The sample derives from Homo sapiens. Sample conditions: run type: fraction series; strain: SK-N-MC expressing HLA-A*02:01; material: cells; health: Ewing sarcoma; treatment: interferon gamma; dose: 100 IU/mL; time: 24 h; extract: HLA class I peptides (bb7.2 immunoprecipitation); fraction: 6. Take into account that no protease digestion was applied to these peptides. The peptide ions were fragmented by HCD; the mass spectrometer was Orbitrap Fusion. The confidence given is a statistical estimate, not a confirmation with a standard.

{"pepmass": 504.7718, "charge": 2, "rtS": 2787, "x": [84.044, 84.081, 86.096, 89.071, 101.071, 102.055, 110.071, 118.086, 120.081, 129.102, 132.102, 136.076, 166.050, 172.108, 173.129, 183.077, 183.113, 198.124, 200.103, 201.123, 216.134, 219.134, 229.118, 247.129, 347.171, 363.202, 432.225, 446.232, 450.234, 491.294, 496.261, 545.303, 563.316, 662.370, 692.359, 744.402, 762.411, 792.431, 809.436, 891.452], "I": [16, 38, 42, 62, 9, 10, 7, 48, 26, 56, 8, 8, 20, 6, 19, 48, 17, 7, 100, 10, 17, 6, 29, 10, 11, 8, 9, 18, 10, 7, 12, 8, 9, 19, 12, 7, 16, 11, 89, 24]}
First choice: AQFSKSIEV
Confidence in the match: near certain, 99%
Other candidates: nothing close
Formula: C45H73N11O15
Theoretical neutral mass: 1007.5288 Da
Precursor mass error: +0.3 ppm
Matched intensity: 75%
Protein match: Nuclear autoantigenic sperm protein (NASP, P49321)
Residues: 605-613
Taxon: Homo sapiens
Order not shown by the fragments: A1-Q2, S4-I7
Interpreted peaks:
immonium E-H2O	84.044
immonium K-NH3	84.081
immonium L/I	86.096
immonium Q	101.071
immonium E	102.055
y1	118.086
immonium F	120.081
a2	172.108
int. SI-CO	173.129
b2-NH3	183.077
int. SI-H2O	183.113
int. SK-H2O	198.124
b2	200.103
int. SI	201.123
int. SK	216.134
y2-H2O	229.118
y2	247.129
b3	347.171
int. FSK	363.202
b8++	446.232
int. FSKS	450.234
precursor-NH3++	496.261
y6	662.370
b7-H2O	744.402
b7	762.411
y7	809.436
b8	891.452